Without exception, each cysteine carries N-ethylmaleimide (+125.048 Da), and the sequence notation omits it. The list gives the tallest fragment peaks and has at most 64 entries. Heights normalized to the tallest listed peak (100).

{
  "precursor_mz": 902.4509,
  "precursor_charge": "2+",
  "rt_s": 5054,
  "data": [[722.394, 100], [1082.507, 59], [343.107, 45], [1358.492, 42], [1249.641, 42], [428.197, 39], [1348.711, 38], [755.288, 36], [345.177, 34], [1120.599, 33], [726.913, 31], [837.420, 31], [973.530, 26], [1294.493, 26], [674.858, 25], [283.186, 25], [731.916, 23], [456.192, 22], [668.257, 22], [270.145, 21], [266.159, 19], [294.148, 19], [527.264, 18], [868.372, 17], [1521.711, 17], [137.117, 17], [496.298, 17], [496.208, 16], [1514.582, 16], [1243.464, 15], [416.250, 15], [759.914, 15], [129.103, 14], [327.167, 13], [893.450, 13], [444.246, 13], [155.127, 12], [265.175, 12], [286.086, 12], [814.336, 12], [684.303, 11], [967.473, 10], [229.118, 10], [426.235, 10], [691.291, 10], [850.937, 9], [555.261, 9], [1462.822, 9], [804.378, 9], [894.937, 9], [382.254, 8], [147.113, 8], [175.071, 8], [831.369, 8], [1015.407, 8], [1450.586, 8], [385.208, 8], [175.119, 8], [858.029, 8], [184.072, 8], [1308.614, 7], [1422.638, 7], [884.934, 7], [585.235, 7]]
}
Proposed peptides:
  GCGIVEFK(+8)DPENVQK(+8) (confidence 99%)
Mods: a heavy SILAC label on K8 and a heavy SILAC label on K15 | Formula: C66[13C]12H122N16[15N]4O26S | Explained intensity: 58% | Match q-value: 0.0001 | Organism: Drosophila melanogaster | Precursor neutral mass: 1802.887 Da | Residues the ladder does not order: G1-C2, P10-E11
Interpreted peaks: 137.12 -> y1-H2O+, 155.13 -> y1+, 229.12 -> int(VE), 265.18 -> y2-H2O+, 266.16 -> y2-NH3+, 283.19 -> y2+, 286.09 -> b2+, 343.11 -> b3+, 382.25 -> y3+, 428.20 -> a4+, 456.19 -> b4+, 496.30 -> y4+, 527.26 -> a5+, 555.26 -> b5+, 674.86 -> y11++, 684.30 -> b6+, 722.39 -> y6+, 759.91 -> y13++, 831.37 -> b7+, 837.42 -> y7+, 893.45 -> p-H2O++, 967.47 -> b8+, 973.53 -> y8+, 1082.51 -> b9+, 1120.60 -> y9+, 1249.64 -> y10+, 1308.61 -> b11+, 1348.71 -> y11+, 1422.64 -> b12+, 1521.71 -> b13+

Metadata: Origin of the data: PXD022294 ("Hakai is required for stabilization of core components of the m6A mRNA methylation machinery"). The sample was prepared from Drosophila melanogaster. Conditions of this sample: strain: S2R+; material: cells; silac mix: Hakai knockdown (heavy) vs lacZ control knockdown (light), forward. The protease used was trypsin. Spectra were recorded on Q Exactive Plus using HCD fragmentation.